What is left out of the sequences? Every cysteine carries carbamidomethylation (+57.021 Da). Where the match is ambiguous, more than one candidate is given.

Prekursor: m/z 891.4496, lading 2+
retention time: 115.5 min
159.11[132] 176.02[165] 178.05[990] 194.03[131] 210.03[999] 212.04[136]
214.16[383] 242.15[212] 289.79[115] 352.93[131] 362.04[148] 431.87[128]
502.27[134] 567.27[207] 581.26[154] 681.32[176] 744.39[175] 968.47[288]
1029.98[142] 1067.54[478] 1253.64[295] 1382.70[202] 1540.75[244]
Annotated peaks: y4 = 567.27; y5 +N = 681.32; y8 +SSL = 968.47; y9 +V = 1067.54; y11 +SV = 1253.64; y14 +SAE = 1540.75; b2 +QL = 242.15; a2 = 214.16
Best match: QLSAESVVSSLNEQYK [fairly high]
PTMs: none | Molecular formula: C76H124N20O29 | Calculated monoisotopic mass: 1780.8843 Da | Precursor mass error: +0.2 ppm | Matched intensity: 37% | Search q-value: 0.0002 | Neutral mass: 1780.885 Da | Order not shown by the fragments: Q1-L2, S3-E5, S6-V7, S9-L11, E13-K16

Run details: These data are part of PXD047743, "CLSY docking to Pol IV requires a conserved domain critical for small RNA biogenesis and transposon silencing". The sample analysed here came from Arabidopsis thaliana. Sample conditions: material: flowers, immunoprecipitated. Enzyme used for proteolysis: trypsin. Instrument used: Q Exactive.